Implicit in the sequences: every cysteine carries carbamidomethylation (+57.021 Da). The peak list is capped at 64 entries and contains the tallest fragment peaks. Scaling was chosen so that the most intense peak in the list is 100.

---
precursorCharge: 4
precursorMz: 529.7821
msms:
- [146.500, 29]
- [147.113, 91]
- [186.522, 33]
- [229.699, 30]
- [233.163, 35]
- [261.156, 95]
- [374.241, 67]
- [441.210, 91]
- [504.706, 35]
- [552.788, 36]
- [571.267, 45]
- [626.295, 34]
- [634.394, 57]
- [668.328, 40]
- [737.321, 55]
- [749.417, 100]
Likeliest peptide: HLNEDQKFELIDFLINK, strong
Mods: none; Elemental formula: C97H150N24O29; Theoretical neutral mass: 2115.1001 Da; Mass error: -0.4 ppm; Intensity explained: 58%; Order not shown by the fragments: H1-Q6, K7-E9, F13-L14
Peak annotations: y6 749.417, y2 261.156, y1 147.113, y3 374.241, y5 634.394, b6 737.321, b9^2+ 571.267

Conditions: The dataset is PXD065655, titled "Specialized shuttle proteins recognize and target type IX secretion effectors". The biological source of the sample is Flavobacterium johnsoniae. The sample: strain: CJ1827 (streptomycin-resistant derivative of ATCC 17061); material: cell lysate; medium: Casitone Yeast Extract (CYE); extract: anti-GFP co-immunoprecipitation after DSSO cross-linking. The proteins underwent trypsin digestion. Data acquired on Q Exactive Plus. Processing: isotope clusters collapsed and converted to charge 1; other peaks left as measured.